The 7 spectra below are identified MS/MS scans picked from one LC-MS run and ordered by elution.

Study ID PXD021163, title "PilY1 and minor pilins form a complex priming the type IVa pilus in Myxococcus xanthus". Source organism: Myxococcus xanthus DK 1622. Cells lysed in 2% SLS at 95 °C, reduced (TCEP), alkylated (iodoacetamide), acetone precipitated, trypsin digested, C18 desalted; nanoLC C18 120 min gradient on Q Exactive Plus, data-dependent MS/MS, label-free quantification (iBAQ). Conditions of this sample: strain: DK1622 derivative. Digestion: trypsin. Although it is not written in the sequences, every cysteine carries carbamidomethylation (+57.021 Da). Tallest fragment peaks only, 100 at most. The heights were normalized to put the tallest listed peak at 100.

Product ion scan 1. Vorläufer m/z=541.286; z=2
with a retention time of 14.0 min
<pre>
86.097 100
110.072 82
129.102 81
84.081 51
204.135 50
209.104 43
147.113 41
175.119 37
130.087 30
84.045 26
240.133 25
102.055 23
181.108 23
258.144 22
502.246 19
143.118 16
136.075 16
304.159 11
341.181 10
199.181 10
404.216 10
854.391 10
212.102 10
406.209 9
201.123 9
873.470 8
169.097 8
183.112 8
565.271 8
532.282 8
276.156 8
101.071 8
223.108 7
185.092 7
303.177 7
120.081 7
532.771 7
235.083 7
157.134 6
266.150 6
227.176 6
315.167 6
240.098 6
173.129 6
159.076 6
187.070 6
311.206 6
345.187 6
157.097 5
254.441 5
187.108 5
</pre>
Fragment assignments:
- 84.05: Imm-E-H2O
- 84.08: Imm-K-NH3
- 86.10: Imm-L/I
- 101.07: Imm-Q
- 102.06: Imm-E
- 110.07: Imm-H
- 129.10: y1-H2O+
- 130.09: y1-NH3+
- 147.11: y1+
- 159.08: int AD-CO
- 181.11: a2+
- 187.07: int AD
- 187.11: y2-NH3+
- 199.18: int LI-CO
- 204.14: y2+
- 209.10: b2+
- 227.18: int LI
- 315.17: y3-H2O+
- 404.22: y4+
- 532.28: p-H2O++
- 532.77: p-NH3++
- 565.27: b5+
- 873.47: y8+
Best hit: HADQLIAEGK, confident, 99%
Modifications: none; Intensity explained: 68%; Source protein: Glutamate--tRNA ligase (gltX, Q1D8Y1)

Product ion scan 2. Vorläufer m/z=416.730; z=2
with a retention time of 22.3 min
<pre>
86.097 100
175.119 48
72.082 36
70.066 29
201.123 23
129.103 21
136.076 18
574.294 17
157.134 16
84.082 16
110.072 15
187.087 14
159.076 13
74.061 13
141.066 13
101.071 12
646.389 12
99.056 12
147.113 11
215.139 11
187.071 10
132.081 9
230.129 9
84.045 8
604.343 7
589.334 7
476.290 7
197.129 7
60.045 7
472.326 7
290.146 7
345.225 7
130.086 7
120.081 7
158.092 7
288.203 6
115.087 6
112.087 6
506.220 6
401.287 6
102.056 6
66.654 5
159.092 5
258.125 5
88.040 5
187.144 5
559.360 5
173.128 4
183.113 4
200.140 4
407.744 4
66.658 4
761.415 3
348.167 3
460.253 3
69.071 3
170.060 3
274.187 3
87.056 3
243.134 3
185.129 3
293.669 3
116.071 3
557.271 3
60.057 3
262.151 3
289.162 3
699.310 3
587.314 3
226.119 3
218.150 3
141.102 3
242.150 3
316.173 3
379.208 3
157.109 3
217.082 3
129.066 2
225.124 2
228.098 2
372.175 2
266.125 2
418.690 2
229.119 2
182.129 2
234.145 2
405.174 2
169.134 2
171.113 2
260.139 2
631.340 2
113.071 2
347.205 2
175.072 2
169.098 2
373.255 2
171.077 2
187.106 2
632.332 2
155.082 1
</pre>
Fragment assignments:
- 60.05: Imm-S
- 86.10: Imm-L/I
- 88.04: Imm-D
- 112.09: Imm-R-NH3
- 157.11: y1-H2O+
- 158.09: y1-NH3+
- 159.08: a2+
- 175.12: y1+
- 187.07: b2+
- 288.20: y2+
- 401.29: y3+
- 472.33: y4+
- 559.36: y5+
- 646.39: y6+
- 761.42: y7+
Best hit: ADSSALLR, confident, 99%
Modifications: none; Intensity explained: 31%; Source protein: Phenylalanine--tRNA ligase alpha subunit (pheS, Q1D6E0)

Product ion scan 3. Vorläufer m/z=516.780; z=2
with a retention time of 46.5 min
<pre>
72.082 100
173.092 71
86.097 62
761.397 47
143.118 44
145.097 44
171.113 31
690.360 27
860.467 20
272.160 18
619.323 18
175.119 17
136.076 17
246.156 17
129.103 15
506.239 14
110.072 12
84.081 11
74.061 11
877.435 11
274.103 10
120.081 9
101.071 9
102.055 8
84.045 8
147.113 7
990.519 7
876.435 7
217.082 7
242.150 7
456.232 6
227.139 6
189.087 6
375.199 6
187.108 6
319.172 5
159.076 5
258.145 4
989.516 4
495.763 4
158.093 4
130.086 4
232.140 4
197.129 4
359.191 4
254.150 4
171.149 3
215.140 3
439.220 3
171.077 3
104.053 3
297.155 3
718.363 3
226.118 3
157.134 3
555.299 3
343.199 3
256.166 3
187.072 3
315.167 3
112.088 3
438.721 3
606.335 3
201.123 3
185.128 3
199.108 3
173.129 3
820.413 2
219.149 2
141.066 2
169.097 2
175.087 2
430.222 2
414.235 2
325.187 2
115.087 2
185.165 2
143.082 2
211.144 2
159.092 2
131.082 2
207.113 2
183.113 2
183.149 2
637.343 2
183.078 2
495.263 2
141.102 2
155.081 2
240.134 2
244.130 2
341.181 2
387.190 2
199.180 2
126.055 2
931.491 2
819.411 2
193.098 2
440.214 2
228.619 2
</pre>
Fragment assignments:
- 72.08: Imm-V
- 74.06: a1+
- 84.05: Imm-E-H2O
- 86.10: Imm-L/I
- 102.06: Imm-E
- 104.05: Imm-M
- 112.09: Imm-R-NH3
- 115.09: int AA-CO
- 143.08: int AA
- 145.10: a2+
- 155.08: b2-H2O+
- 157.13: int AL-CO
- 158.09: y1-NH3+
- 173.09: b2+
- 175.12: y1+
- 185.13: int AL
- 242.15: int AVA
- 246.16: y2+
- 254.15: b3-H2O+
- 256.17: int AAL
- 272.16: b3+
- 325.19: b4-H2O+
- 343.20: b4+
- 375.20: y3+
- 414.24: b5+
- 506.24: y4+
- 619.32: y5+
- 690.36: y6+
- 761.40: y7+
- 860.47: y8+
Best hit: TAVAALMEAR, confident, 99%
Modifications: none; Intensity explained: 60%; Source protein: ATP-dependent chaperone protein ClpB (clpB, Q1D2Z9)
Probably mixed in: VASEGIIGTYVHSGR (3+), giving b2+ 171.11, y2+ 232.14, b3+ 258.15, y3+ 319.17, b4+ 387.19, y4+ 456.23, y5+ 555.30, y6+ 718.36, y7+ 819.41, y8+ 876.44, y9+ 989.52

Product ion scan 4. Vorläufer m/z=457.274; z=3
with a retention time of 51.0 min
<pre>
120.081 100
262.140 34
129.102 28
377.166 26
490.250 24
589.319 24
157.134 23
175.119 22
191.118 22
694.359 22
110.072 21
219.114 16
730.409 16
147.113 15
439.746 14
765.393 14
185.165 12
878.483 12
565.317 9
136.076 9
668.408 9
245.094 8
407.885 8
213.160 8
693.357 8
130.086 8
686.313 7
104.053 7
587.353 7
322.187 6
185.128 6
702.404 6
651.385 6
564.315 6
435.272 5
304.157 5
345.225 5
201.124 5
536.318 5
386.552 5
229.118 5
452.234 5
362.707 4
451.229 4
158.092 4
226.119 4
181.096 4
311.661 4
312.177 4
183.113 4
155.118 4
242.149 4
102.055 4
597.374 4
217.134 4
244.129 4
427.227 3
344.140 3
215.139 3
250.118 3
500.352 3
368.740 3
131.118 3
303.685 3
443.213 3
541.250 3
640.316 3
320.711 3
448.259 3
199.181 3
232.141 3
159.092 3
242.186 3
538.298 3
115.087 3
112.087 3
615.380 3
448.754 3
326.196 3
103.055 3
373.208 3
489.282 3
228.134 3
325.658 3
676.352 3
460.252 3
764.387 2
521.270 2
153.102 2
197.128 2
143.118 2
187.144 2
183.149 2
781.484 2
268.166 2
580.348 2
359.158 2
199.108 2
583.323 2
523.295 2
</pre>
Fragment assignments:
- 129.10: y1-H2O+
- 130.09: y1-NH3+
- 147.11: y1+
- 242.19: b2+
- 244.13: y2-H2O+
- 262.14: y2+
- 326.20: b6-NH3++
- 359.16: y3-H2O+
- 377.17: y3+
- 427.23: int LQNA
- 443.21: int VIDD
- 490.25: y4+
- 580.35: b5-NH3+
- 589.32: y5+
- 597.37: b5+
- 651.39: b6-NH3+
- 668.41: b6+
- 702.40: y6+
Best hit: LKLQNALVIDDK, confident, 99%
Modifications: none; Intensity explained: 26%; Source protein: Large ribosomal subunit protein uL4 (rplD, Q1D774)

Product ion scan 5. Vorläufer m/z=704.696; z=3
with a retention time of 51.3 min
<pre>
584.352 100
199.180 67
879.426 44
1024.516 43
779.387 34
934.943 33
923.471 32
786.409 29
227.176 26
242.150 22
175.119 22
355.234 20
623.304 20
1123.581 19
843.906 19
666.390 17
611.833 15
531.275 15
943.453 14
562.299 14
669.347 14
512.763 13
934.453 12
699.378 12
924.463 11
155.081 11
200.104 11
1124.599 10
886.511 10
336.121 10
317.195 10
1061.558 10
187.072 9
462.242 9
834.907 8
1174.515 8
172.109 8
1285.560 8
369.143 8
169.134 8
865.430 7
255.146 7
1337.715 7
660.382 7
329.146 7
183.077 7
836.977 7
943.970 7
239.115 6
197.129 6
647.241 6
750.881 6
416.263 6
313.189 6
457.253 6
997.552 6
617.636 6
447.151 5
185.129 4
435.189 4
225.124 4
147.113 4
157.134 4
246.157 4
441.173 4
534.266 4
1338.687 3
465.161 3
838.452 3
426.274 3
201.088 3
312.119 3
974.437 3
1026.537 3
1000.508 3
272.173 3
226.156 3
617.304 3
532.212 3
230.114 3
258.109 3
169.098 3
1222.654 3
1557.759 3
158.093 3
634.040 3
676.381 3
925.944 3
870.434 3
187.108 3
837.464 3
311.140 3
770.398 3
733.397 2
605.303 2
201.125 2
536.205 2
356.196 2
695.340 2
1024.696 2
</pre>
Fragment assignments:
- 158.09: y1-NH3+
- 169.10: int PA
- 172.11: int QA-CO
- 175.12: y1+
- 183.08: int AE-H2O
- 187.07: int EG
- 199.18: a2+
- 200.10: int QA
- 201.09: int AE
- 201.13: int VT
- 227.18: b2+
- 239.12: int TH
- 242.15: int LQ
- 246.16: y2+
- 258.11: int AEG
- 313.19: int LQA
- 317.20: y3+
- 329.15: int QAE
- 336.12: int GYD
- 355.23: b3+
- 416.26: y4+
- 426.27: b4+
- 435.19: int GYDV
- 441.17: int THSD
- 462.24: y9++
- 465.16: int EGYD
- 512.76: y10++
- 562.30: y11++
- 584.35: y6+
- 611.83: y12++
- 669.35: y13++
- 699.38: y7+
- 750.88: y14++
- 779.39: y15++
- 786.41: y8+
- 834.91: y16-H2O++
- 843.91: y16++
- 870.43: y17-H2O++
- 879.43: y17++
- 923.47: y9+
- 934.45: y18-H2O++
- 934.94: y18-NH3++
- 943.45: y18++
- 1024.52: y10+
- 1123.58: y11+
- 1222.65: y12+
- 1557.76: y15+
Best hit: ILQAEGYDVVTHSDPAVAAR, confident, 99%
Modifications: none; Intensity explained: 72%; Source protein: Response regulator (MXAN_4675, Q1D3D2)

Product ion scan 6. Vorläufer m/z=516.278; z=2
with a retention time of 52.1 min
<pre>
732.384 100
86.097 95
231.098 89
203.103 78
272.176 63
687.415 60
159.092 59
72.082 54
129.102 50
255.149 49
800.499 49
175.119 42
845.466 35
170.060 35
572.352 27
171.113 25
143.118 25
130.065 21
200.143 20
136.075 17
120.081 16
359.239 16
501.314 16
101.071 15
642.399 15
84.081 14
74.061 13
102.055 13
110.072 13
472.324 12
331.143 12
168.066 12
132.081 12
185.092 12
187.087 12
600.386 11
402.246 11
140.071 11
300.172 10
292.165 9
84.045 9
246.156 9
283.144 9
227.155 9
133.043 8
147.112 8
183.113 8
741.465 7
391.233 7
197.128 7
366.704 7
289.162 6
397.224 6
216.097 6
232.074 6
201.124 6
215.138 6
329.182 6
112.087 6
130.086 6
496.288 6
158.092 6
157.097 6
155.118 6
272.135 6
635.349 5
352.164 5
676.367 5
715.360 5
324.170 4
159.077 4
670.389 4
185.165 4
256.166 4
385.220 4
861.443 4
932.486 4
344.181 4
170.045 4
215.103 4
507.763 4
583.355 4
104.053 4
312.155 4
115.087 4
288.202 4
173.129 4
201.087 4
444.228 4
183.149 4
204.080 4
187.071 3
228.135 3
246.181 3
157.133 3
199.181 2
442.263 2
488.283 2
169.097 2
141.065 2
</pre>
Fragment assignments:
- 72.08: Imm-V
- 86.10: Imm-L/I
- 112.09: Imm-R-NH3
- 133.04: Imm-C(cam)
- 158.09: y1-NH3+
- 159.09: Imm-W
- 175.12: y1+
- 272.14: y2-NH3+
- 272.18: a2+
- 289.16: y2+
- 300.17: b2+
- 331.14: int CAV
- 385.22: y3-NH3+
- 402.25: y3+
- 444.23: int LCAV
- 501.31: y4+
- 507.76: p-NH3++
- 572.35: y5+
- 715.36: y6-NH3+
- 732.38: y6+
- 845.47: y7+
Best hit: WLCAVINR, confident, 99%
Modifications: only the fixed ones; Intensity explained: 37%; Source protein: TssC1 N-terminal domain-containing protein (MXAN_0113, Q1DG27)
Probably mixed in: TEISQILAR (2+), giving b2+ 231.10, y2+ 246.16, b3+ 344.18, y3+ 359.24, y4+ 472.32, y5+ 600.39, y6+ 687.42, y7+ 800.50

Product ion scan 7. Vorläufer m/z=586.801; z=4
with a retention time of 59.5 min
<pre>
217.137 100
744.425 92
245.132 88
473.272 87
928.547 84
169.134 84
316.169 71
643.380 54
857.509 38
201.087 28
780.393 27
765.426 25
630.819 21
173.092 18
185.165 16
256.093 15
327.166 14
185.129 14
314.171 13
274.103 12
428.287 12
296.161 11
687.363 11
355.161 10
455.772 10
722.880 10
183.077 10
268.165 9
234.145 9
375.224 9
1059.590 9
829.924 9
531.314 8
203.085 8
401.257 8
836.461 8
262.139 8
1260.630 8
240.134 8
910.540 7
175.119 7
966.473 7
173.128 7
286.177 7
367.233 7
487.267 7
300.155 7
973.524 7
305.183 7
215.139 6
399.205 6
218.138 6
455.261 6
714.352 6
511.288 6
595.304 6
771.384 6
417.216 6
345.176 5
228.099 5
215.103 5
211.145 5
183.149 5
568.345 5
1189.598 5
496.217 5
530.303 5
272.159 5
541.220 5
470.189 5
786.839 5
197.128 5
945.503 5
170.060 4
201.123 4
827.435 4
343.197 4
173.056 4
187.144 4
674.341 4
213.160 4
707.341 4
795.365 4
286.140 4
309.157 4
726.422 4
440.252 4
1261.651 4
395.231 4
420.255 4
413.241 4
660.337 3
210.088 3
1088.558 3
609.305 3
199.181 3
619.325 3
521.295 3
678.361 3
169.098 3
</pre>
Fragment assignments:
- 173.09: a2+
- 183.08: b2-H2O+
- 201.09: b2+
- 256.09: int DGT-H2O
- 262.14: y2+
- 274.10: int DGT
- 286.14: int VDA
- 286.18: a3+
- 296.16: b3-H2O+
- 300.16: int DAI
- 314.17: b3+
- 375.22: y3+
- 395.23: b4-H2O+
- 413.24: b4+
- 487.27: y9++
- 531.31: y5+
- 595.30: y11++
- 630.82: y12++
- 678.36: y13-H2O++
- 687.36: y13++
- 722.88: y14++
- 765.43: y7+
- 771.38: y15-H2O++
- 780.39: y15++
- 829.92: y16++
- 836.46: y8+
- 966.47: y19++
- 973.52: y9+
- 1088.56: y10+
- 1189.60: y11+
- 1260.63: y12+
Best hit: EALVDGTVDAIATDHAPHGVLDK, confident, 99%
Modifications: none; Intensity explained: 23%; Source protein: Dihydroorotase (pyrC, Q1D6L8)
Probably mixed in: LMALTGLPAASK (2+), giving y2+ 234.15, b2+ 245.13, y3+ 305.18, b3+ 316.17, y5+ 473.27, b5+ 530.30, y7+ 643.38, y8+ 744.43, y9+ 857.51, y10+ 928.55, y11+ 1059.59